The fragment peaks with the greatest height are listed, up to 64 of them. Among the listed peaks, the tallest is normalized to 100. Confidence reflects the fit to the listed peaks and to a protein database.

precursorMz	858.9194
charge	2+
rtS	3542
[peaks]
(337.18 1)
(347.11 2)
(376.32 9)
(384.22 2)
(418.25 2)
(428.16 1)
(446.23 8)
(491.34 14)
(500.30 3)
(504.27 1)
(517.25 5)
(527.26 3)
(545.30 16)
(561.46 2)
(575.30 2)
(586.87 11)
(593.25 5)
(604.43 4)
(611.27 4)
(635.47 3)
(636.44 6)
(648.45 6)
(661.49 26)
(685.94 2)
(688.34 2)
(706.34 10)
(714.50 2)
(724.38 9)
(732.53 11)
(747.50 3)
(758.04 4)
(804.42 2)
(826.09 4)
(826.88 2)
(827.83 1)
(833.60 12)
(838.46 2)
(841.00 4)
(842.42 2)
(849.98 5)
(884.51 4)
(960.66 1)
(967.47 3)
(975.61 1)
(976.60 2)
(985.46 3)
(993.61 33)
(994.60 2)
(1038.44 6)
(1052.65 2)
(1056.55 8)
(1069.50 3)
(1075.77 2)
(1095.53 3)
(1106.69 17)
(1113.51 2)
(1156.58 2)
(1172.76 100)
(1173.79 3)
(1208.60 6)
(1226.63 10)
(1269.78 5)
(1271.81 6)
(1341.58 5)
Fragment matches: 376.32 [y1], 491.34 [y2], 604.43 [y3], 661.49 [y4], 732.53 [y5], 833.60 [y6], 993.61 [y7], 1106.69 [y8], 1269.78 [y9], 635.47 [y9(2+)], 685.94 [y10(2+)], 758.04 [y12(2+)], 347.11 [b4], 611.27 [b6], 724.38 [b7], 884.51 [b8], 985.46 [b9], 1056.55 [b10], 1113.51 [b11], 1226.63 [b12], 1341.58 [b13], 975.61 [y7-H2O], 593.25 [b6-H2O], 706.34 [b7-H2O], 967.47 [b9-H2O], 1038.44 [b10-H2O], 1095.53 [b11-H2O], 1208.60 [b12-H2O], 849.98 [precursor-H2O(2+)], 994.60 [y7 isotope]
Interpretation: SDSGTYIC[Carbamidomethyl]TAGIDK[TMT6plex] (99%)
Formula: C69[13C]4H118N17[15N]O27S
Mass error: +0.2 ppm
Share of listed intensity explained: 51%
Cleavages seen: 11 of 13
Protein's organism: Homo sapiens
Precursor neutral mass: 1715.824 Da
Stretches of unproven order: S1-D2, S3-G4

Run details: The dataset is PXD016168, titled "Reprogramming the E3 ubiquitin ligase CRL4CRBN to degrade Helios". The analysed material came from Homo sapiens. Sample details: run type: fraction series; strain: Jurkat; material: cells; health: T-cell acute lymphoblastic leukemia cell line; time: 4 hours; tmt channels: vehicle (DMSO) x3, ALV1 1 µM, ALV2 1 µM; fraction: 12. Proteolysis: trypsin. Instrument used: Orbitrap Fusion Lumos. Fragmentation used: CID. Fragment masses are of low resolution, good to about 0.5 m/z.